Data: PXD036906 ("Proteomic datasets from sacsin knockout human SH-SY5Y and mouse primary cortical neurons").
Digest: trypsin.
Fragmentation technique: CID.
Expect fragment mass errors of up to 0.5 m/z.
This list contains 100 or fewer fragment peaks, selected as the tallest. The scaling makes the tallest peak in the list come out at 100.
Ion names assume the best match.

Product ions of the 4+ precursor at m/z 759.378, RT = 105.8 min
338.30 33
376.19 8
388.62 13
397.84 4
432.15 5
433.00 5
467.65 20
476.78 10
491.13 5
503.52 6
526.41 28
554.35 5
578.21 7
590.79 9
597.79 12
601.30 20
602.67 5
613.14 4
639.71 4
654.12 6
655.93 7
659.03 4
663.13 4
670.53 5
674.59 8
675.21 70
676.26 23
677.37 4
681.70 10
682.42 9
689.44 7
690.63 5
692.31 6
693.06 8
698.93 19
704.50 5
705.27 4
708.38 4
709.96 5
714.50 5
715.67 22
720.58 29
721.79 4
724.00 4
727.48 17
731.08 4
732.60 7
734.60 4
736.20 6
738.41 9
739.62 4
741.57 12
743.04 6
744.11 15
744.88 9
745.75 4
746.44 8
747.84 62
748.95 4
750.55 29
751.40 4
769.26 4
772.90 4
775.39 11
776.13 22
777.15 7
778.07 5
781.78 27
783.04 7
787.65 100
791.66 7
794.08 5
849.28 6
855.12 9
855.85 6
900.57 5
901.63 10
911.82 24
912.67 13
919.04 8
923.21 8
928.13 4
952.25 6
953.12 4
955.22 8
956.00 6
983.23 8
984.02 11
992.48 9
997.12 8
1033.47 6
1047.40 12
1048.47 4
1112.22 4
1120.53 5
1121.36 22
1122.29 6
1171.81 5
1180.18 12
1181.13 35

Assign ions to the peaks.
376.19 is y1 | 491.13 is y2 | 578.21 is y3 | 675.21 is y4 | 338.30 is y4^2 | 776.13 is y5 | 923.21 is y6 | 992.48 is y15^2 | 794.08 is b5 | 952.25 is b7 | 855.12 is b13^2 | 911.82 is b14^2 | 1047.40 is b17-H2O^2 | 727.48 is y11^2 or b11^2 | 1180.18 is b9 or b19^2 | 676.26 is y4 iso1 | 777.15 is y5 iso1 | 953.12 is b7 iso1

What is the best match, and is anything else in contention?
[TMT6plex]-DAC[Carbamidomethyl]FASAVEC[Carbamidomethyl]LQQISTTFTPSDK[TMT6plex]
Estimated confidence: high

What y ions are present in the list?
y1, y2, y3, y4, y5, y6 and y15.

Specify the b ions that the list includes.
b5, b7, b13 and b14.

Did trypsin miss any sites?
None.